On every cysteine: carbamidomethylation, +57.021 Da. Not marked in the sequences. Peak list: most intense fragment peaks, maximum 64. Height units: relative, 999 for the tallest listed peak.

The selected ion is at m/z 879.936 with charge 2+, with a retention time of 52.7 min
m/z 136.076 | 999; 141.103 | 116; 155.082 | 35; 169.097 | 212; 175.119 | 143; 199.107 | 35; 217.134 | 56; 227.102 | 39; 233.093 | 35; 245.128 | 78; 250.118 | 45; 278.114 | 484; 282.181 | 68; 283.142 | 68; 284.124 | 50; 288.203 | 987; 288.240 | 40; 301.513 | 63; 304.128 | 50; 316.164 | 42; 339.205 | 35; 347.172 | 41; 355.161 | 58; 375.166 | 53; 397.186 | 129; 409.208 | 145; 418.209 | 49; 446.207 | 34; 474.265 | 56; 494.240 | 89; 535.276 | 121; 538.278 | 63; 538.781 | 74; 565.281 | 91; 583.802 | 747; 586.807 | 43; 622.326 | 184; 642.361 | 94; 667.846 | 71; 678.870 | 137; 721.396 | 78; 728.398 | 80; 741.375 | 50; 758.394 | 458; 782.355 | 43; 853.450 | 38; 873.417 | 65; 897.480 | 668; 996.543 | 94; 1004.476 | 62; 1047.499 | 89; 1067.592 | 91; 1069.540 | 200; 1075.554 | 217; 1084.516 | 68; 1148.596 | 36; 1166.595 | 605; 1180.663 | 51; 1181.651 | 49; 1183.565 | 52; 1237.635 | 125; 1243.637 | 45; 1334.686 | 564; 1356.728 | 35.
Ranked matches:
1. GGYFPAPPVDHFADLR (99%)
Modifications: none
Monoisotopic mass: 1757.8526 Da
Share of listed intensity explained: 65%
Backbone bonds with an ion: 10 of 15
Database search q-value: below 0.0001
Protein match: Glutamine synthetase (glnA, A0ABY6I4A8)
Location: 175-190
Residues the ladder does not order: G1-Y3, P8-V9, H11-F12, A13-D14
Fragment ions: immonium Y at 136.076, y_2 at 288.203, y_10++ at 583.802, y_10 at 1166.595, y_12 at 1334.686, b_3 at 278.114, y_6 at 758.394, int. PA at 169.097, y_9 at 1069.540, int. PPVD at 409.208, y_1 at 175.119, y_11 at 1237.635, y_9++ at 535.276, int. PA-CO at 141.103, int. FP at 245.128, y_12++ at 667.846, y_7 at 873.417, y_4 at 474.265, int. FP-CO at 217.134, y_13++ at 741.375, a_3 at 250.118, int. FPA at 316.164

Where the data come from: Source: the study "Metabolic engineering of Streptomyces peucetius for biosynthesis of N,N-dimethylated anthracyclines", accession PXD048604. Organism of origin: Streptomyces peucetius subsp. caesius. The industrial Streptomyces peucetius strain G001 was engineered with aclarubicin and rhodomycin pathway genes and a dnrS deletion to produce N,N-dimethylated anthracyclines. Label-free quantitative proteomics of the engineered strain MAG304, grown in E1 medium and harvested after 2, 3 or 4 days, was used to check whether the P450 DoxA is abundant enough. The digesting enzyme was trypsin. The instrument was Q Exactive HF, and the fragmentation method was HCD.